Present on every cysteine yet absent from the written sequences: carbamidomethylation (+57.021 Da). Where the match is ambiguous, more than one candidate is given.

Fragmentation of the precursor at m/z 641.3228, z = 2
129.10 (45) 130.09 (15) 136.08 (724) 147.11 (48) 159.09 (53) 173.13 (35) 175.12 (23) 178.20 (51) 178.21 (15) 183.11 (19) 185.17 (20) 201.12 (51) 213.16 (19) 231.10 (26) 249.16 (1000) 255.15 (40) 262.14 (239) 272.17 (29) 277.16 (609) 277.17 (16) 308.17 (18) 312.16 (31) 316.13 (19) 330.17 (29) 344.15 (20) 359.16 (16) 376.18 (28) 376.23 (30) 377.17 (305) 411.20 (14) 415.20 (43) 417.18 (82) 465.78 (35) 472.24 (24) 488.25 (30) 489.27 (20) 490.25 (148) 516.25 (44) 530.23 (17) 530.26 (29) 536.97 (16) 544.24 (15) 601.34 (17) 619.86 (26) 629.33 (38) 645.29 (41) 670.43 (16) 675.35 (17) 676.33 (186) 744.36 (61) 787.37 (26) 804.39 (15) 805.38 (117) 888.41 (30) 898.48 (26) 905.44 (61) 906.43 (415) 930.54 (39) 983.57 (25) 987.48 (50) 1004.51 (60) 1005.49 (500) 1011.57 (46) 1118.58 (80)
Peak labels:
147.11	y1 +K
262.14	y2 +D
377.17	y3 +N[+0.9840]
490.25	y4 +L
676.33	y5 +W
805.38	y6 +E
906.43	y7 +T
1005.49	y8 +V
1118.58	y9 +L
277.16	b2 +YL
376.23	b3 +V
129.10	y1-H2O
130.09	y1-NH3
359.16	y3-H2O
472.24	y4-H2O
787.37	y6-H2O
888.41	y7-H2O
987.48	y8-H2O
249.16	a2
173.13	VT-CO internal
183.11	VT-H2O internal
185.17	LV-CO internal
201.12	VT internal
213.16	LV internal
231.10	TE internal
312.16	VTE-H2O internal
316.13	EW internal
330.17	VTE internal
344.15	LN[+0.9840]D internal
415.20	WLN[+0.9840] internal
417.18	TEW internal
516.25	VTEW internal
530.23	WLN[+0.9840]D internal
530.26	TEWL internal
544.24	EWLN[+0.9840] internal
136.08	immonium Y
159.09	immonium W
Sequence: YLVTEWLN[+0.9840]DK
Estimated probability: 99%
Modifications: deamidation on N8; Molecular formula: C60H88N12O19; Calculated mass: 1280.6289 Da; Precursor mass error: +1.7 ppm; Share of listed intensity explained: 86%; Backbone bonds with an ion: 9 of 9; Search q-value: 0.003; Order not shown by the fragments: none

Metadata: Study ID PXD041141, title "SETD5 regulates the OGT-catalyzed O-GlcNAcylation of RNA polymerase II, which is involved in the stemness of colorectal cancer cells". The analysed material came from Homo sapiens. Proteins were cut into peptides with trypsin. The instrument was Orbitrap Fusion Lumos, and the fragmentation method was HCD.